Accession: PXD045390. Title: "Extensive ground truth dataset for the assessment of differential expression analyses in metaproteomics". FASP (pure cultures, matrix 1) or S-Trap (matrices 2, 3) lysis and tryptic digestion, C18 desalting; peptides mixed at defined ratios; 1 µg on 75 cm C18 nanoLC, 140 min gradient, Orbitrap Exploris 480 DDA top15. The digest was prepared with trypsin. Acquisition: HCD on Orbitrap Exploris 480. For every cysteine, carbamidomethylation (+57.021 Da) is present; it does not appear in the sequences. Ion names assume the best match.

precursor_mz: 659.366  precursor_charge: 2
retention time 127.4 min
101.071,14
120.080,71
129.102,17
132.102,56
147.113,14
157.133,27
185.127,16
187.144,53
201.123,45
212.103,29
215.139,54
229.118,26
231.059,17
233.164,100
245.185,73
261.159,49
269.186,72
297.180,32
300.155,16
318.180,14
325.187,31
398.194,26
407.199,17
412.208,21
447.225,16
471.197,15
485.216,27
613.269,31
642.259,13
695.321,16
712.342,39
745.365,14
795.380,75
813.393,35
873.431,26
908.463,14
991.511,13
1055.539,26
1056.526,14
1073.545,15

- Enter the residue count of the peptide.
  11 residues.

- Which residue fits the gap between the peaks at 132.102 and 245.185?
  The separation is 113.083, consistent with leucine or isoleucine (L/I) at residue mass 113.084.

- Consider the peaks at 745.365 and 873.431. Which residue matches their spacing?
  Subtraction gives 128.066, which matches the residue mass of glutamine (Q) (128.059).

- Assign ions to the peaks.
  233.164,a2
245.185,y2
120.080,imm(F)
132.102,y1
261.159,b2
712.342,int. PNLCQV
325.187,int. LPN
485.216,int. PNLC
1055.539,b9-H2O
873.431,b7
1073.545,b9
101.071,imm(Q)
1056.526,b9-NH3
745.365,b6

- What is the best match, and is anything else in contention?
    FLPNLCQVTLI 99%

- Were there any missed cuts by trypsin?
  No missed cleavages.

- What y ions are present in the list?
  y1 and y2.

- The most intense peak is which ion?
  The identity of the m/z 233.164 peak is a2: the first 2 residues (FL), charge 1+, minus CO.

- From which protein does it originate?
  Large ribosomal subunit protein bL28 (rpmB, B5ZRX6, Rhizobium leguminosarum), residues 29 to 39.